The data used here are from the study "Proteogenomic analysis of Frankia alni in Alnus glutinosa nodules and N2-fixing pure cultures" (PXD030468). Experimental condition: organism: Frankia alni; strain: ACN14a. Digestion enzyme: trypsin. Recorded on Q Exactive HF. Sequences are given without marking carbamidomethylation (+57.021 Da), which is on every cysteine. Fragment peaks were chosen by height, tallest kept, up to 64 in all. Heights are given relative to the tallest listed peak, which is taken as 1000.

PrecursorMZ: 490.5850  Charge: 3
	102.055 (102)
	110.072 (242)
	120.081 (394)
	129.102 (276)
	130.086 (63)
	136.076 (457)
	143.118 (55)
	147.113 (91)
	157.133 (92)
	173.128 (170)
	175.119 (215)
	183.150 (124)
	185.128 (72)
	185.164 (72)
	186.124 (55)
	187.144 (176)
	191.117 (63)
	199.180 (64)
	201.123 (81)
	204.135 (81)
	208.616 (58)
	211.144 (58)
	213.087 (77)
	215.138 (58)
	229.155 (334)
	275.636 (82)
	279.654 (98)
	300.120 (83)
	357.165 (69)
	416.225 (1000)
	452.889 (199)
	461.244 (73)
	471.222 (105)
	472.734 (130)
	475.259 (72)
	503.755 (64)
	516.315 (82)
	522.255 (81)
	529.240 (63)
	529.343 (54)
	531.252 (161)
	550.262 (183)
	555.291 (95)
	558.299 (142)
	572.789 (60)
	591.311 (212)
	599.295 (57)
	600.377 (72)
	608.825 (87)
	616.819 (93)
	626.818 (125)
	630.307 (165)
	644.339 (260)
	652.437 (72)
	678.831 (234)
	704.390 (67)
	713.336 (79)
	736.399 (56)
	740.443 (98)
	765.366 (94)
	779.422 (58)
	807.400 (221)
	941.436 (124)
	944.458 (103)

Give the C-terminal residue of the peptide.
That is arginine (R).

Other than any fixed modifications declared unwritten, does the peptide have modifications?
No, nothing to report.

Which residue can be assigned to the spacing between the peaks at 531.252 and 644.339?
Observed difference: 113.087. Matching residue: leucine or isoleucine (L/I). Residue mass: 113.084.

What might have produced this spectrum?
LPDSLHYIDPSGR
Est. probability: 0.99

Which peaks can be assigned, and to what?
110.07,imm(H)
136.08,imm(Y)
173.13,int. SL-CO
175.12,y_1
183.15,a_2
201.12,int. SL
208.62,y_4²⁺
211.14,b_2
213.09,int. PD
300.12,int. PDS
416.23,y_4
452.89,y_12³⁺
461.24,b_8-H2O²⁺
472.73,y_8²⁺
529.24,int. HYID
531.25,y_5
550.26,int. PDSLH
572.79,y_10²⁺
630.31,y_11²⁺
644.34,y_6
678.83,y_12²⁺
807.40,y_7
944.46,y_8